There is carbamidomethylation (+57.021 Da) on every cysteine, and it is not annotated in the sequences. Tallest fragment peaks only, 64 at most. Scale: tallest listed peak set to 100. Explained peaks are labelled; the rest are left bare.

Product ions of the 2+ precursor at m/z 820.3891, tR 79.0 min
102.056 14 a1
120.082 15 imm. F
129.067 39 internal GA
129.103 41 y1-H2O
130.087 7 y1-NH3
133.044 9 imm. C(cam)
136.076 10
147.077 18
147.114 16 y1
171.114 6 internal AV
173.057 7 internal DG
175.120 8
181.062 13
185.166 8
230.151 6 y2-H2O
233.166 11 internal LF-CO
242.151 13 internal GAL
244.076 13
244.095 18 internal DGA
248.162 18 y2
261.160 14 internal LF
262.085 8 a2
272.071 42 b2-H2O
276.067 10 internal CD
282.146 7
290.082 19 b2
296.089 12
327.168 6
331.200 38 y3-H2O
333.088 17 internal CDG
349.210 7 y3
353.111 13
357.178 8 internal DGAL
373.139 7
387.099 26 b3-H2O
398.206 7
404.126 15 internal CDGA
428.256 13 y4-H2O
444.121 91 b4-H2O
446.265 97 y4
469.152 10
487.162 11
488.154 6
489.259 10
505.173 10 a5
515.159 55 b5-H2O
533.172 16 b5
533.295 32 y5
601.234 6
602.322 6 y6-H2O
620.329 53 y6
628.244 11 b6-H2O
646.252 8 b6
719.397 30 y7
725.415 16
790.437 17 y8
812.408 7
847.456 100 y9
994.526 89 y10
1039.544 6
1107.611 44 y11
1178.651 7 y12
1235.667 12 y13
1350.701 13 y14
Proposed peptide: ECDGALFGAVSSPTTK - 99%
Molecular formula: C69H110N18O26S; Calculated mass: 1638.7559 Da; Intensity explained: 85%; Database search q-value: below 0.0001; Observed mass: 1638.764 Da; Residues the ladder does not order: E1-C2

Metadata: The sample is from Candida albicans. The sample: material: isolated mitochondria; extract: FASP trypsin digest. Proteins were cut into peptides with trypsin. Acquisition details: instrument LTQ Orbitrap Elite, fragmentation HCD.